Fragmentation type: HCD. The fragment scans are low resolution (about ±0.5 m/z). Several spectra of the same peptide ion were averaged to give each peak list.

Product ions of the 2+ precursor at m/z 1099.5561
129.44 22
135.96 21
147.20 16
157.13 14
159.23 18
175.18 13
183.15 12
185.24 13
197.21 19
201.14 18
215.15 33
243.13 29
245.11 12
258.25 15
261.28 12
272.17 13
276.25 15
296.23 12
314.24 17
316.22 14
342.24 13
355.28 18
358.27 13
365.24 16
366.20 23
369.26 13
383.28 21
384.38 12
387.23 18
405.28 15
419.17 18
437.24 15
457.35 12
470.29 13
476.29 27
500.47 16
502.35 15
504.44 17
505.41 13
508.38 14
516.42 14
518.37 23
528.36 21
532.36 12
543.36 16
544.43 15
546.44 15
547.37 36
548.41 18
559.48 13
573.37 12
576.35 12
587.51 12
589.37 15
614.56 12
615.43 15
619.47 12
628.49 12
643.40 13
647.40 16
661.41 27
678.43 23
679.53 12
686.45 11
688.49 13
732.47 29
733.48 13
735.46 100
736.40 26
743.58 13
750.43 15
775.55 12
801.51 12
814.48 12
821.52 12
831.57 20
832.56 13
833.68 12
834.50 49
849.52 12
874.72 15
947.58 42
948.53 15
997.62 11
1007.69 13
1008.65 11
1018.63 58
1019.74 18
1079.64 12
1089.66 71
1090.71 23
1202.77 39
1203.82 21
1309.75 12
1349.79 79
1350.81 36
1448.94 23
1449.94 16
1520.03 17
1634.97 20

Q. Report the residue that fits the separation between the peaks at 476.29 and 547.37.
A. Gap of 71.08 observed, consistent with residue mass 71.04 for alanine (A).

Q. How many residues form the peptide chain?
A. 21 residues.

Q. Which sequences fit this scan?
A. ELASYDAVFLAALVGMAAEEK, 99%

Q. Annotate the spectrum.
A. y1 147.20 | a2 215.15 | b2 243.13 | y2-H2O 258.25 | y2 276.25 | b3-H2O 296.23 | b3 314.24 | b4-H2O 383.28 | y3-H2O 387.23 | y3 405.28 | y4 476.29 | b5-H2O 546.44 | y5 547.37 | b6-H2O or y6-NH3 661.41 | y6 678.43 | b7-H2O 732.47 | b7-H2O iso1 733.48 | y7 735.46 | y7 iso1 736.40 | b7 750.43 | a8 821.52 | b8-H2O 831.57 | b8-H2O iso1 832.56 | y8 834.50 | b8 849.52 | y9 947.58 | y9 iso1 948.53 | y10 1018.63 | y10 iso1 1019.74 | y11 1089.66 | y12 1202.77 | y12 iso1 1203.82 | y13 1349.79 | y13 iso1 1350.81 | y14 1448.94 | y14 iso1 1449.94 | y15 1520.03 | y16 1634.97

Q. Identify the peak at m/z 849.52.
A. The signal at m/z 849.52 corresponds to b8, namely the first 8 residues (ELASYDAV), charge 1+.